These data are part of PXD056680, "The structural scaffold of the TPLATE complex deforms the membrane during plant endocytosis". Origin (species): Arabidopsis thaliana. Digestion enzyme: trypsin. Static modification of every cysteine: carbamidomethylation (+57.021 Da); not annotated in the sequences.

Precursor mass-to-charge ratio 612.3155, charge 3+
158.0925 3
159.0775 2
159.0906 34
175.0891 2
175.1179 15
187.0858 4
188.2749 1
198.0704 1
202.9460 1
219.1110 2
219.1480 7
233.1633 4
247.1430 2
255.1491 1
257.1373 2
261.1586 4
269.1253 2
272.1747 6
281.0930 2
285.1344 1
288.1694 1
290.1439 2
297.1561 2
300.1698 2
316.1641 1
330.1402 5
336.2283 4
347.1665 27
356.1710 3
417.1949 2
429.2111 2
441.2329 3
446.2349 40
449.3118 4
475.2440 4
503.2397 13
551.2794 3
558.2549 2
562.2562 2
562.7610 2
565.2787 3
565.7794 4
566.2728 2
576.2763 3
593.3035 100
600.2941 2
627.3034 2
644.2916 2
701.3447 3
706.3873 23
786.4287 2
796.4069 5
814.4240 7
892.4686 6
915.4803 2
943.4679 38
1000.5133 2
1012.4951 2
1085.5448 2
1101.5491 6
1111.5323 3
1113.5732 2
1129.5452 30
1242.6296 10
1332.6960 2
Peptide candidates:
- FAFHPTLEWIFVGDR, 0.99
Modifications: none; Precursor error: +2.4 ppm; Matched intensity: 89%; Stretches of unproven order: F1-A2, F3-H4
Peak assignments:
y1-NH3	158.0925
immonium W	159.0906
y1	175.1179
b2	219.1110
internal-FV-CO	219.1480
internal-IF-CO	233.1633
internal-FV	247.1430
internal-FH-CO	257.1373
internal-IF	261.1586
internal-WI-CO	272.1747
internal-FH	285.1344
y2	290.1439
y5^2	297.1561
internal-WI	300.1698
y3-NH3	330.1402
y3	347.1665
internal-AFH	356.1710
y4-NH3	429.2111
internal-PTLE	441.2329
y4	446.2349
a4	475.2440
b4	503.2397
b9^2	565.2787
b9^2 iso1	565.7794
y5-NH3	576.2763
y5	593.3035
b5	600.2941
b6	701.3447
y6	706.3873
a7	786.4287
b7-H2O	796.4069
b7	814.4240
y7	892.4686
b8	943.4679
a9	1101.5491
b9-H2O	1111.5323
b9	1129.5452
b10	1242.6296
y11	1332.6960